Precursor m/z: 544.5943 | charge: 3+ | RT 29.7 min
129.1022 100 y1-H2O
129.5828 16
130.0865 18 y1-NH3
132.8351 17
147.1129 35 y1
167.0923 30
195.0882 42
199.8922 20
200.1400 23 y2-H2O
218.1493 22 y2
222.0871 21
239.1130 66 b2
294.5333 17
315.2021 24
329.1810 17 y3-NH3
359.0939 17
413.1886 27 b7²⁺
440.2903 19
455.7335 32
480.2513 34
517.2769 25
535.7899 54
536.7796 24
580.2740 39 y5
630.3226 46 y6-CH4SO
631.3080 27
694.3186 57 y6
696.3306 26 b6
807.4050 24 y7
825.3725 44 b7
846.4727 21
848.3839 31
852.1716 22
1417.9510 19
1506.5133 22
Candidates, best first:
1. THAKEEEINSM[+15.9949]QAK, 99%
Formula: C66H110N20O26S
Monoisotopic mass: 1630.7621 Da
Error: -0.6 ppm
Intensity explained: 51%
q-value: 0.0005
Neutral mass: 1630.761 Da

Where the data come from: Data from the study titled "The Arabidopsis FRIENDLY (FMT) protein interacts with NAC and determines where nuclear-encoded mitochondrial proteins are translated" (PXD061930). Sample species: Arabidopsis thaliana. The study asks which proteins are near the Arabidopsis FRIENDLY (FMT) protein during translation, using TurboID proximity labelling. Seedlings expressing Turbo-FMT or the Turbo-YFP control were labelled with biotin, with or without prior cycloheximide to block translation. Biotinylated proteins were purified and identified by LC-MS/MS. Sample details: material: seedlings; time: 8 days growth, 6 h biotin labelling; medium: liquid medium; extract: streptavidin-purified biotinylated proteins, on-bead trypsin digest. The protease here was trypsin. Analysis was carried out on Q Exactive Plus.